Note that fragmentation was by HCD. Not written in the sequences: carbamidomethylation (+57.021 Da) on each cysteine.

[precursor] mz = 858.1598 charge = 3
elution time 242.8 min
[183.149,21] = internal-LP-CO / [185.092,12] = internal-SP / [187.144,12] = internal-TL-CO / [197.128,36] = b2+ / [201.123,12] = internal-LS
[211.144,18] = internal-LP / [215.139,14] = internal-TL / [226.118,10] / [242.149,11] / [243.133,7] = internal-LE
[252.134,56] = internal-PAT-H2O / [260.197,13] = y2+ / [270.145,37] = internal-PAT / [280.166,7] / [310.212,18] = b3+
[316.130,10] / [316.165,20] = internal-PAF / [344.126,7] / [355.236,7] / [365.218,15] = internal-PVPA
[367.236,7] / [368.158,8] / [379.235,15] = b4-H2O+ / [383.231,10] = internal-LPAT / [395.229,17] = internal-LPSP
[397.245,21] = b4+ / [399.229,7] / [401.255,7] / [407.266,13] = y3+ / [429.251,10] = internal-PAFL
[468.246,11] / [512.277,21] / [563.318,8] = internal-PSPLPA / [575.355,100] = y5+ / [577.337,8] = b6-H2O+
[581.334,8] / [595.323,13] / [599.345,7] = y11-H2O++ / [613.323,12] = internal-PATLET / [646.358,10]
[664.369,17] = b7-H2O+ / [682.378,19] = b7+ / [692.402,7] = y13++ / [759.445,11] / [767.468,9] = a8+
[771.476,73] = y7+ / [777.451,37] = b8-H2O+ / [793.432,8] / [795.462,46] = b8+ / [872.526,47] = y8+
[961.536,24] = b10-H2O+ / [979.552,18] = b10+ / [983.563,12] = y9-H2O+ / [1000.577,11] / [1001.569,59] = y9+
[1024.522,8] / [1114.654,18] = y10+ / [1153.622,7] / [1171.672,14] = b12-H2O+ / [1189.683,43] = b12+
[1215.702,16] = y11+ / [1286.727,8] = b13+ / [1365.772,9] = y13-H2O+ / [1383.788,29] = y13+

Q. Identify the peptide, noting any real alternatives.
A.
1) PVLSPTSLPSPLPATLETPVPAFLK (prob. 99%)